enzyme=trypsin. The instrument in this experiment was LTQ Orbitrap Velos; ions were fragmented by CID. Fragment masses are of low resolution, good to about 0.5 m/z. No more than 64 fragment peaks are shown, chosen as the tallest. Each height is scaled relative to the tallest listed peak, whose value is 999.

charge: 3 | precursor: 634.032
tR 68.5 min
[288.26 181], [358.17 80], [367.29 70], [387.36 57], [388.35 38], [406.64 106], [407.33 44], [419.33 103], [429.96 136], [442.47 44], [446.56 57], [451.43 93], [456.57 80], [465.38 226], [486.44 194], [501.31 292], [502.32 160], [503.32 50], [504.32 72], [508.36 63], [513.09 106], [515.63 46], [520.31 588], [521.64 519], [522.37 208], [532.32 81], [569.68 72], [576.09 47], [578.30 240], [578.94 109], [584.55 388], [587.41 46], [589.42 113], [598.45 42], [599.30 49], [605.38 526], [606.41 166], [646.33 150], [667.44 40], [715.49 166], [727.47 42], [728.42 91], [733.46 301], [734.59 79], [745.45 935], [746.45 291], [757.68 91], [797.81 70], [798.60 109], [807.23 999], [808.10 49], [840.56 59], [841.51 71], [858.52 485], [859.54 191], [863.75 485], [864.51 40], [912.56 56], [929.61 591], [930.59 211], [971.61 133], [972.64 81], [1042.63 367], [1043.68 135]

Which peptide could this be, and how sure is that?
(itraq8)-NLNSPVLLEDNVIR (0.99)

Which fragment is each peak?
807.23 is b12++, 745.45 is y6+, 929.61 is b6+, 521.64 is b7++, 863.75 is b13++, 858.52 is y7+, 584.55 is y10++, 1042.63 is b7+, 733.46 is b4+, 501.31 is y4+, 746.45 is y6+ isotope, 578.30 is b8++, 930.59 is b6+ isotope, 486.44 is y8++, 859.54 is y7+ isotope, 288.26 is y2+, 715.49 is b4-H2O+, 646.33 is b3+, 429.96 is y7++, 1043.68 is b7+ isotope, 971.61 is y8+, 513.09 is b7-H2O++, 419.33 is b1+, 728.42 is y6-NH3+, 757.68 is b11++, 532.32 is b2+, 972.64 is y8+ isotope, 734.59 is b4+ isotope, 504.32 is a2+, 841.51 is y7-NH3+, 387.36 is y3+, 912.56 is b6-NH3+, 599.30 is y5-NH3+, 598.45 is y5-H2O+, 727.47 is y6-H2O+